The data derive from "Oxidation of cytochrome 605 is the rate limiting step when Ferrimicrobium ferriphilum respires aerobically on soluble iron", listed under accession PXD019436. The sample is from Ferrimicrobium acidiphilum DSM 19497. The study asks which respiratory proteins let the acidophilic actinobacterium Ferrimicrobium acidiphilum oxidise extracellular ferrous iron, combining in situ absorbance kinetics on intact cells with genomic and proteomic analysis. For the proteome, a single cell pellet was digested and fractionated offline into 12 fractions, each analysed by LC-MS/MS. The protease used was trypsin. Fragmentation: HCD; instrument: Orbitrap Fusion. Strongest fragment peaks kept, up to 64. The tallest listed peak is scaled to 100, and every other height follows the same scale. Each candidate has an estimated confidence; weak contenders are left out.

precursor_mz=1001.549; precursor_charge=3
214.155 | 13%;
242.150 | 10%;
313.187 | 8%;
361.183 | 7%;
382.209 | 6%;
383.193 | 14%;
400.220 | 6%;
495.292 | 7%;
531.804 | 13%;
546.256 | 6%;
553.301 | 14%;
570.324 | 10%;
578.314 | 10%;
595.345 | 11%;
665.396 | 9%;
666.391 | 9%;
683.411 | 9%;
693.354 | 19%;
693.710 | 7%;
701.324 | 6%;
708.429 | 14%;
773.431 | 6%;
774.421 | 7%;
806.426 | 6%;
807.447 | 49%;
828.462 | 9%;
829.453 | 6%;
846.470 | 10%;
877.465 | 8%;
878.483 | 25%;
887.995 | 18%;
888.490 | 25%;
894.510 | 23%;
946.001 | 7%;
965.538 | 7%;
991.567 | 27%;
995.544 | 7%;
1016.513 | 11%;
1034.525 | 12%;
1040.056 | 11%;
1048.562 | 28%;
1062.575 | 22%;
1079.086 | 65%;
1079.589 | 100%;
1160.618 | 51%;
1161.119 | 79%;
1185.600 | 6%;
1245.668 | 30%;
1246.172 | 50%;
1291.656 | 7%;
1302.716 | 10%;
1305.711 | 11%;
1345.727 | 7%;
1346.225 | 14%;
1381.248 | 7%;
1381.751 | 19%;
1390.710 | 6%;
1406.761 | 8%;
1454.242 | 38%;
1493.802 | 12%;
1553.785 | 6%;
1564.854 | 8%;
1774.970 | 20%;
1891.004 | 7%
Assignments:
214.155: a2
242.150: b2
313.187: b3
361.183: y3
382.209: b4-H2O
383.193: b4-NH3
400.220: b4
495.292: b5-H2O
553.301: b6-NH3
570.324: b6
665.396: b7-H2O
683.411: b7
807.447: y7
828.462: b8-H2O
829.453: b8-NH3
846.470: b8
878.483: y8
887.995: y17++
888.490: y17++ isotope
991.567: y9
995.544: parent-H2O+++
1079.086: y21++
1079.589: y21++ isotope
1160.618: y22++
1161.119: y22++ isotope
1245.668: y24++
1246.172: y24++ isotope
1345.727: y26++
1346.225: y26++ isotope
1381.248: y27++
1381.751: y27++ isotope
1493.802: y14
1564.854: y15
1774.970: y17
Possible sequences: {"QIASLGIYPAVDPLASTSNILAPHIVGER": 0.99}
Chemical formula: C135H220N36O41
Matched intensity: 69%
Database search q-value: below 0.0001
Source protein: ATP synthase subunit beta (atpD1, A0A0D8FYN2)
Species: Ferrimicrobium acidiphilum